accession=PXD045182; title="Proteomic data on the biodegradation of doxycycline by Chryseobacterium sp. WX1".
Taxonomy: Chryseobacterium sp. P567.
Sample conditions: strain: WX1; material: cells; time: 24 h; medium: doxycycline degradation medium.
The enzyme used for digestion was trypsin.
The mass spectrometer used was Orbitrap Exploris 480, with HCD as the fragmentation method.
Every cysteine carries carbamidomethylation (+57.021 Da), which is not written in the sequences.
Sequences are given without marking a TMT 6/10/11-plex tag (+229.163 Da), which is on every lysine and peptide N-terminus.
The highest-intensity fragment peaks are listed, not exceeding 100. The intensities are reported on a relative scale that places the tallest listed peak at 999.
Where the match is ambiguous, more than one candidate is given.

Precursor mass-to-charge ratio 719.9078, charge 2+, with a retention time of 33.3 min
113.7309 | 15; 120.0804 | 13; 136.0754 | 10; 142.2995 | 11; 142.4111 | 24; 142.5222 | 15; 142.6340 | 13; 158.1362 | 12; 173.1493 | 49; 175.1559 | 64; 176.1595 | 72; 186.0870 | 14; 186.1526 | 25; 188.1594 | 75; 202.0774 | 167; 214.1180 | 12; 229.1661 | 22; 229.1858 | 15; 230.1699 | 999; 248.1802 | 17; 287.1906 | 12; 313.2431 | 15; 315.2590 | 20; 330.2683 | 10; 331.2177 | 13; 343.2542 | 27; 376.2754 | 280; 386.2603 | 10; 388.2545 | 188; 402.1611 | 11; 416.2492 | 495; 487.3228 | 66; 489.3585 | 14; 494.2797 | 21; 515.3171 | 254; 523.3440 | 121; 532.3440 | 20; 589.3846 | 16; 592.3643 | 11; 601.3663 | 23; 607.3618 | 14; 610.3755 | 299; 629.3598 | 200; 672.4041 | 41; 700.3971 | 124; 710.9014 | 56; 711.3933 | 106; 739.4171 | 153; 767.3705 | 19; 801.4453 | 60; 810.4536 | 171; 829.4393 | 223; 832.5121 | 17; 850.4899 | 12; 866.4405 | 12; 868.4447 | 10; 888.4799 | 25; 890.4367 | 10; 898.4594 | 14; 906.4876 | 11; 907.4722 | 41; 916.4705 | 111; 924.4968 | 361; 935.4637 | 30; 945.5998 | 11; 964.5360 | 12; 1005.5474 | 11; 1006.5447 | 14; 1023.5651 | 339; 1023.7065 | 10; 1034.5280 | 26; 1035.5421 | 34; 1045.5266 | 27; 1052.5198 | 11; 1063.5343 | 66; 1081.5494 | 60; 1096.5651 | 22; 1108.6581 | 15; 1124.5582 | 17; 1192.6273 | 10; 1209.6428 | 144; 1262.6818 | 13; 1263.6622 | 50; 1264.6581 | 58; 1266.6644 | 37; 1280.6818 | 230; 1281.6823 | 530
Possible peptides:
* WVNAESFK [very strong, 99%]
Modifications: only the fixed ones
Monoisotopic mass: 1437.8022 Da
Precursor error: -0.8 ppm
Share of listed intensity explained: 70%
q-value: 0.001
Order not fixed by the main ion series: none
Identified fragments: 230.1699 = whole tag; 416.2492 = b1; 924.4968 = y6; 1023.5651 = y7; 610.3755 = y3; 376.2754 = y1; 515.3171 = b2; 829.4393 = b5; 629.3598 = b3; 388.2545 = a1; 810.4536 = y5; 739.4171 = y4; 700.3971 = b4; 523.3440 = y2; 916.4705 = b6; 711.3933 = p-17^2+; 1063.5343 = b7; 487.3228 = a2; 801.4453 = a5; 710.9014 = p-18^2+; 907.4722 = y6-17; 672.4041 = a4; 1035.5421 = a7; 1045.5266 = b7-18; 888.4799 = a6; 601.3663 = a3; 186.0870 = internal NA; 898.4594 = b6-18; 1006.5447 = y7-17; 120.0804 = imm F; 214.1180 = internal VN; 906.4876 = y6-18; 592.3643 = y3-18; 402.1611 = internal NAES; 1005.5474 = y7-18